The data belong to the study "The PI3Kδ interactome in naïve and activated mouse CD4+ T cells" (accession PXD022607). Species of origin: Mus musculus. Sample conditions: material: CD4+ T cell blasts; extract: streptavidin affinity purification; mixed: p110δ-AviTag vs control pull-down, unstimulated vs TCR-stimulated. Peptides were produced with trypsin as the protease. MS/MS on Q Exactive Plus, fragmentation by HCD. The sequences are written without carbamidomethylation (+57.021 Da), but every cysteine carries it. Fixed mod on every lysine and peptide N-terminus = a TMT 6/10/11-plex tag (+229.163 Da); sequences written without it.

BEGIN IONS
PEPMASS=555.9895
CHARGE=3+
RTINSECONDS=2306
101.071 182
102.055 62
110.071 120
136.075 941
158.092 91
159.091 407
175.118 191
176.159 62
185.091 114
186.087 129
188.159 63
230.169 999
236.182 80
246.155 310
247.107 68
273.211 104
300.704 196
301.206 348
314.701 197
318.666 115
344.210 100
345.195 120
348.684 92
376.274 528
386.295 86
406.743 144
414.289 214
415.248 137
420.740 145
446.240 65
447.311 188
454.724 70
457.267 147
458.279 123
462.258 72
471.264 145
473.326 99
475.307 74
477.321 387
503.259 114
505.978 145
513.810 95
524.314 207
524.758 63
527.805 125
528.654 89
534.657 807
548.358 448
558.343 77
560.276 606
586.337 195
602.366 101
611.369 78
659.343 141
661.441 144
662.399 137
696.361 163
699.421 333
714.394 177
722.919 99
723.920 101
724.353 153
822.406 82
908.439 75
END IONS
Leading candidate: RLEM(+15.99)ETLATK (secure, 99%)
Modifications: oxidation on M4 | Chemical formula: C66[13C]8H130N16[15N]2O22S | Monoisotopic mass: 1664.9537 Da | Error: -4.2 ppm | Explained intensity: 30% | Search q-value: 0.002 | Source protein: Kinesin-like protein KIF14 (Kif14, L0N7N1) | Position in protein: 1064-1073 | Taxon: Mus musculus | Measured neutral mass: 1664.947 Da
Labelled peaks:
m/z 102.055: imm. E
m/z 230.169: cleaved tag
m/z 314.701: b_3++
m/z 376.274: y_1+
m/z 477.321: y_2+
m/z 503.259: b_6++
m/z 534.657: p-CH4SO+++
m/z 548.358: y_3+
m/z 611.369: b_3-NH3+
m/z 661.441: y_4+